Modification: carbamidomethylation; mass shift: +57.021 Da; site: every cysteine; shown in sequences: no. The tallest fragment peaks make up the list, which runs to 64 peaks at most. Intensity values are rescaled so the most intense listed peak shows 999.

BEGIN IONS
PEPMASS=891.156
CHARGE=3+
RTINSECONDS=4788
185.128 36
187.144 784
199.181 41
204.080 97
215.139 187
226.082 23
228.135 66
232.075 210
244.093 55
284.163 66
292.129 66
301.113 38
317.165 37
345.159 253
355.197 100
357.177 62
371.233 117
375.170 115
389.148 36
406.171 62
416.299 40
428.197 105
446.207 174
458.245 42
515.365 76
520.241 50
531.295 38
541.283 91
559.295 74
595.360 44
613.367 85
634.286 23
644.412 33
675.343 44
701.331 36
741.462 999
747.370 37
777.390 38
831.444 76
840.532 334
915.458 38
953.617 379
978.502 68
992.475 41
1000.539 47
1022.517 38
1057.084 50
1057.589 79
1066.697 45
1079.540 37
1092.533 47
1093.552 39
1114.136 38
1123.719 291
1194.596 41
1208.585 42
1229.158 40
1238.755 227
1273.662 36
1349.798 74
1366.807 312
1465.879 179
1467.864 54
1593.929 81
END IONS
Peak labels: y3 = 416.299 | y4 = 515.365 | y5 = 644.412 | y6 = 741.462 | y6++ = 371.233 | y7 = 840.532 | y8 = 953.617 | y9 = 1066.697 | y10 = 1123.719 | y11 = 1238.755 | y12 = 1366.807 | y13 = 1465.879 | y14 = 1593.929 | y17++ = 1000.539 | y18++ = 1057.084 | y21++ = 1229.158 | b2 = 215.139 | b3 = 375.170 | b4 = 446.207 | b5 = 559.295 | b8 = 915.458 | y12-NH3 = 1349.798 | b4-H2O = 428.197 | b5-H2O = 541.283 | a2 = 187.144 | a5 = 531.295 | int AI = 185.128 | int CA-CO = 204.080 | int EN-H2O = 226.082 | int QV = 228.135 | int CA = 232.075 | int EN = 244.093 | int YQ = 292.129 | int QDG = 301.113 | int ICA = 345.159 | int LEN = 357.177 | int NYQ = 406.171 | int ICAI = 458.245 | int LENY = 520.241 | int PEVLR = 595.360 | y18++ isotope = 1057.589
Assignment: TICAILENYQVQDGIIVPEVLRK
P(correct): 99%
Mods: only the fixed ones
Intensity explained: 85%
Bond coverage: 18 of 22
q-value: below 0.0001
Taxon: Dreissena polymorpha
Measured neutral mass: 2670.446 Da
Residues the ladder does not order: T1-I2, E7-N8, L21-K23

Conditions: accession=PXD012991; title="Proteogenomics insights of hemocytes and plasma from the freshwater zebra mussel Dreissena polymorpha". The biological material was derived from Dreissena polymorpha. Protease for the digest: trypsin. Instrument = Q Exactive.